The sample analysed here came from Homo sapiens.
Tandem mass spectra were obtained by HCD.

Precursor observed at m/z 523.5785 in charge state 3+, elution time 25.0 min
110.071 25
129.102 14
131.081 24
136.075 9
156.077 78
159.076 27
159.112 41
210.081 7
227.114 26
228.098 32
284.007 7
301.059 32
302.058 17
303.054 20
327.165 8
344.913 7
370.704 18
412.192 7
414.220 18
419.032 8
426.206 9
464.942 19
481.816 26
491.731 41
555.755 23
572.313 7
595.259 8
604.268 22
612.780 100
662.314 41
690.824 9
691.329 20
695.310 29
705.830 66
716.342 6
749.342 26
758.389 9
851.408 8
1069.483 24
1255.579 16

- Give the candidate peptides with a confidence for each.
  ASSVNQMRPGEGQAH
Assignment confidence: 99%

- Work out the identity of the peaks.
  {"imm(H)": 110.07, "a2": 131.08, "y1": 156.08, "b2": 159.08, "y2": 227.11, "b3-H2O": 228.10, "b4-H2O": 327.17, "y4": 412.19, "y8 2+": 426.21, "y9 2+": 491.73, "y10 2+": 555.76, "y11-NH3 2+": 604.27, "y11 2+": 612.78, "y12 2+": 662.31, "y7": 695.31, "y13 2+": 705.83, "y14 2+": 749.34, "y8": 851.41}

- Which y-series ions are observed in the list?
  y1, y2, y4, y7, y8, y9, y10, y11, y12, y13 and y14.